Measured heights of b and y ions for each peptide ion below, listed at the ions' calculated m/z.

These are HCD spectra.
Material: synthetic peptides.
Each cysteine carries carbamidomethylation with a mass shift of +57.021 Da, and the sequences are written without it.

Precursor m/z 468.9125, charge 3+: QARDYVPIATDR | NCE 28
175.119: 0.11 = y1, 236.119: 0.01 = b4++, 290.146: 0.02 = y2, 317.651: 0.10 = b5++,
336.687: 0.81 = y6++, 356.204: 0.01 = b3, 367.185: 0.06 = b6++, 391.194: 0.10 = y3,
415.711: 0.11 = b7++, 462.231: 0.72 = y4, 471.231: 0.06 = b4, 558.296: 0.01 = b10++,
575.315: 0.31 = y5, 634.294: 0.61 = b5, 672.367: 1.00 = y6, 733.363: 0.80 = b6,
943.500: 0.01 = b8

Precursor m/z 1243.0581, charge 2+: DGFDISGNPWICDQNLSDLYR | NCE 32
173.056: 0.02 = b2, 175.119: 0.19 = y1, 320.124: 0.30 = b3, 338.182: 0.18 = y2,
435.151: 0.72 = b4, 451.266: 0.43 = y3, 548.235: 0.13 = b5, 566.293: 0.15 = y4,
635.267: 0.08 = b6, 653.325: 0.38 = y5, 692.289: 0.05 = b7, 766.409: 0.13 = y6,
806.332: 0.12 = b8, 840.396: 0.23 = y13++, 880.452: 0.21 = y7, 1008.511: 0.43 = y8,
1089.464: 0.07 = b10, 1123.538: 0.29 = y9, 1202.548: 0.03 = b11, 1283.568: 1.00 = y10,
1396.653: 0.40 = y11, 1582.732: 0.10 = y12, 1679.785: 0.65 = y13, 1850.849: 0.06 = y15,
1937.881: 0.03 = y16

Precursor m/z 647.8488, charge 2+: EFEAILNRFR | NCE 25
175.119: 0.31 = y1, 277.118: 0.12 = b2, 322.187: 0.14 = y2, 406.161: 0.12 = b3,
409.753: 0.04 = y6++, 445.272: 0.92 = y7++, 477.198: 0.16 = b4, 478.288: 0.03 = y3,
509.793: 0.09 = y8++, 583.327: 1.00 = y9++, 590.282: 0.11 = b5, 592.331: 0.06 = y4,
705.415: 0.11 = y5, 818.500: 0.05 = y6, 889.537: 0.03 = y7, 973.510: 0.07 = b8,
1120.579: 0.17 = b9

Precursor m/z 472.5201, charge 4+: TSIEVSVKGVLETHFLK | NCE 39
147.113: 0.82 = y1, 189.087: 0.44 = b2, 260.197: 0.59 = y2, 272.666: 0.13 = y4++,
323.190: 0.13 = y5++, 407.265: 0.49 = y3, 444.253: 0.19 = y7++, 453.266: 0.14 = y12+++,
544.324: 0.30 = y4, 586.345: 0.52 = y10++, 645.372: 0.53 = y5, 679.396: 0.18 = y12++,
728.930: 0.17 = y13++, 774.414: 0.41 = y6, 793.451: 0.16 = y14++, 887.499: 0.44 = y7,
986.567: 0.12 = y8, 1043.588: 1.00 = y9, 1171.683: 0.24 = y10

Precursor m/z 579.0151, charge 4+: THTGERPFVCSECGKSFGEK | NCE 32
147.113: 0.19 = y1, 167.092: 0.12 = y3++, 239.114: 0.76 = b2, 276.155: 0.02 = y2,
333.177: 0.07 = y3, 340.162: 0.09 = b3, 341.667: 0.03 = b6++, 376.701: 0.03 = y7++,
456.716: 0.16 = y8++, 463.728: 0.05 = b8++, 480.245: 0.06 = y4, 512.227: 0.02 = y13+++,
513.262: 0.05 = b9++, 526.226: 0.01 = b5, 544.578: 0.02 = y14+++, 564.753: 0.06 = y10++,
567.277: 0.22 = y5, 593.277: 0.06 = b10++, 596.612: 0.03 = y15+++, 636.793: 0.06 = b11++,
639.626: 0.02 = y16+++, 644.768: 0.08 = y11++, 658.633: 0.21 = y17+++, 682.327: 0.01 = b6,
692.316: 1.00 = y18+++, 694.303: 0.06 = y12++, 695.372: 0.02 = y6, 701.314: 0.06 = b12++,
722.983: 0.03 = b19+++, 738.002: 0.02 = y19+++, 752.394: 0.16 = y7, 767.837: 0.04 = y13++,
781.330: 0.04 = b13++, 809.840: 0.06 = b14++, 816.363: 0.05 = y14++, 894.414: 0.02 = y15++,
912.424: 0.14 = y8, 1025.516: 0.01 = b9, 1041.467: 0.04 = y9, 1128.499: 0.07 = y10,
1288.530: 0.03 = y11

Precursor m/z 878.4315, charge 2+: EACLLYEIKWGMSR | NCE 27
175.119: 0.09 = y1, 262.151: 0.05 = y2, 361.118: 0.39 = b3, 450.213: 0.31 = y4,
474.202: 0.32 = b4, 585.292: 0.09 = y9++, 587.286: 0.23 = b5, 636.292: 0.49 = y5,
641.834: 0.10 = y10++, 698.376: 0.13 = y11++, 750.349: 0.14 = b6, 764.387: 0.34 = y6,
778.392: 0.39 = y12++, 813.910: 0.11 = y13++, 877.471: 0.32 = y7, 879.392: 0.20 = b7,
992.476: 0.09 = b8, 1006.514: 0.51 = y8, 1169.577: 1.00 = y9, 1282.661: 0.52 = y10,
1306.650: 0.08 = b10, 1395.745: 0.17 = y11

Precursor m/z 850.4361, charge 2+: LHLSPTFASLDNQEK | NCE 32
147.113: 0.06 = y1, 251.150: 1.00 = b2, 276.155: 0.05 = y2, 364.234: 0.49 = b3,
404.214: 0.02 = y3, 451.266: 0.14 = b4, 518.257: 0.14 = y4, 633.284: 0.09 = y5,
746.368: 0.05 = y6, 793.894: 0.15 = y14++, 833.400: 0.13 = y7, 867.472: 0.03 = b8,
904.437: 0.07 = y8, 954.504: 0.03 = b9, 1051.505: 0.04 = y9, 1249.606: 0.45 = y11,
1336.638: 0.36 = y12, 1424.717: 0.02 = b13, 1449.722: 0.26 = y13

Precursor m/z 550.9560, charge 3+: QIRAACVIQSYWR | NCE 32
175.119: 0.10 = y1, 242.150: 0.04 = b2, 262.634: 0.01 = y3++, 270.666: 0.02 = b5++,
350.682: 0.19 = b6++, 361.198: 0.06 = y2, 370.180: 0.01 = y5++, 398.251: 0.01 = b3,
400.216: 0.05 = b7++, 426.722: 0.01 = y6++, 469.288: 0.01 = b4, 524.262: 0.10 = y3,
540.325: 0.08 = b5, 611.294: 0.54 = y4, 700.356: 0.42 = b6, 705.359: 0.03 = y11++,
739.352: 1.00 = y5, 799.424: 0.62 = b7, 852.436: 0.31 = y6, 912.508: 0.14 = b8,
951.505: 0.04 = y7, 1040.567: 0.01 = b9

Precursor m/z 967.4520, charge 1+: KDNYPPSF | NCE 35
166.086: 0.01 = y1, 244.129: 0.03 = b2, 253.118: 0.04 = y2, 350.171: 0.22 = y3,
358.172: 0.02 = b3, 447.224: 1.00 = y4, 521.235: 0.06 = b4, 610.287: 0.02 = y5,
618.288: 0.06 = b5, 715.341: 0.01 = b6, 802.373: 0.01 = b7